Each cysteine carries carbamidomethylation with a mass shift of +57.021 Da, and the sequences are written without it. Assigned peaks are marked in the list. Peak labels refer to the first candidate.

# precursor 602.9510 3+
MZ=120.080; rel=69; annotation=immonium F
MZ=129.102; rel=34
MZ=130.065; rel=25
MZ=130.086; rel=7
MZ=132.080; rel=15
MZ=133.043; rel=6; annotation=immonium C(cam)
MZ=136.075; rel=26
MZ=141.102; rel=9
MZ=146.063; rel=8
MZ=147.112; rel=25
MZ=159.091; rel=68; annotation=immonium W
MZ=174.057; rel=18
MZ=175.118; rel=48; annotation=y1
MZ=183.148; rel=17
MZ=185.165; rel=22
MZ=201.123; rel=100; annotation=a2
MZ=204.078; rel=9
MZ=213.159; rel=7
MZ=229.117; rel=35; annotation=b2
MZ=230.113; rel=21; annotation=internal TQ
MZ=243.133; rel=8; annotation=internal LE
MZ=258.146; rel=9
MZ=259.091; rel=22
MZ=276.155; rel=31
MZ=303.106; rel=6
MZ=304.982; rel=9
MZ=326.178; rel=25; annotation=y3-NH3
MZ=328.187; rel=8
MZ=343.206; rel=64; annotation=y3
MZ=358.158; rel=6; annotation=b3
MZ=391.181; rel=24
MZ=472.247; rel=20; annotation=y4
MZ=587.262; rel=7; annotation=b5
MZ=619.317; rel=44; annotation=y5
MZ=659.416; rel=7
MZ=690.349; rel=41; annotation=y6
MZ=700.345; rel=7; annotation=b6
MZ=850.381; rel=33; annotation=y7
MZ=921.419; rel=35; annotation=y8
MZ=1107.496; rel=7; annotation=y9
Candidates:
#1 DLETQLWACAFEPAR (almost certain, 99%)
PTMs: only the fixed ones
Chemical formula: C80H119N21O25S
Theoretical neutral mass: 1805.8407 Da
Precursor mass error: -5.3 ppm
Matched intensity: 66%
Bonds covered: 11 of 14
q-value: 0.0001
From protein: Leucine-rich repeat and WD repeat-containing protein 1 (LRWD1, Q8BUI3)
Position in protein: 289-303
Observed mass: 1805.831 Da

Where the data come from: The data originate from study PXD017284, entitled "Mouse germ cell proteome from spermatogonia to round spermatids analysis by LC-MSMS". Source organism: Mus musculus. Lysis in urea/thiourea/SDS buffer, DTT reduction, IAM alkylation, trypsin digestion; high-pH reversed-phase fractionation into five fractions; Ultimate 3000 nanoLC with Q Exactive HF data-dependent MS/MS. Proteins were proteolysed with trypsin. The fragmentation method was HCD, and the measurements were made on Q Exactive HF.